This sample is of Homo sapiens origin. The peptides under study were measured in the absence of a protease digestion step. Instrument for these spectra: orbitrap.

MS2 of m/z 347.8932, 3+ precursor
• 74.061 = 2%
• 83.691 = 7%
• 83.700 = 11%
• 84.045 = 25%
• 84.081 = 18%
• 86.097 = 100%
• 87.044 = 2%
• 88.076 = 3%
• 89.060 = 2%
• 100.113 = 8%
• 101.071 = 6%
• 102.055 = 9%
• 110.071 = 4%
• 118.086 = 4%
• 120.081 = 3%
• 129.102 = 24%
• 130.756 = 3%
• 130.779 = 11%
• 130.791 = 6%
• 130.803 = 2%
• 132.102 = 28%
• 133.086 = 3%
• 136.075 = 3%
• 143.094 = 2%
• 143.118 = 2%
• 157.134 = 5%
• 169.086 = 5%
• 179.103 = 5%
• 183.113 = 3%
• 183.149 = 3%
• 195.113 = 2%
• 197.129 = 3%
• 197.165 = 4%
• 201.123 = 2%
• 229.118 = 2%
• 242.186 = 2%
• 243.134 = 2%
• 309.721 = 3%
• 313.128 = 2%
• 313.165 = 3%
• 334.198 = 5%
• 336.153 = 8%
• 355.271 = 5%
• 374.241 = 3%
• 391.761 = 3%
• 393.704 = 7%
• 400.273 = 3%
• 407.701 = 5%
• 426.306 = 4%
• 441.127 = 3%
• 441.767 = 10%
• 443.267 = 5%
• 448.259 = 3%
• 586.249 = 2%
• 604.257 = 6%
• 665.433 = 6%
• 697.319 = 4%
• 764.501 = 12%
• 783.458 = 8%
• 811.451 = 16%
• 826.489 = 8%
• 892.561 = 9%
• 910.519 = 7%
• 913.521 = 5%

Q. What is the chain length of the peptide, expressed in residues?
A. Number of residues: 9.

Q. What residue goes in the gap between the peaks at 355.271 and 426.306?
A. Measured gap 71.035 versus residue mass 71.037: a match to alanine (A).

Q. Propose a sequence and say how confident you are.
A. KLLAKVEQL
Conf.: 99%

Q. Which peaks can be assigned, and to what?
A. imm(L/I) (86.10), y1 (132.10), imm(E-H2O) (84.05), imm(K-NH3) (84.08), b7-H2O (764.50), b8-H2O (892.56), imm(E) (102.06), y7-NH3 (783.46), imm(Q) (101.07), b3 (355.27), b4 (426.31), b7^2 (391.76), b2 (242.19), y2-NH3 (243.13)

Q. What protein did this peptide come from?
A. Putative RNA-binding protein Luc7-like 2 (LUC7L2, Q9Y383), residues 135 to 143.

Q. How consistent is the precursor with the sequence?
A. The theoretical m/z is 347.8937, which gives an error of -1.5 ppm.

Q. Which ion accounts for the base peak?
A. m/z 86.097 corresponds to imm(L/I), i.e. the immonium ion of leucine or isoleucine.

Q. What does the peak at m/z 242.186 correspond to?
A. m/z 242.186: b2, the first 2 residues (KL), charge 1+.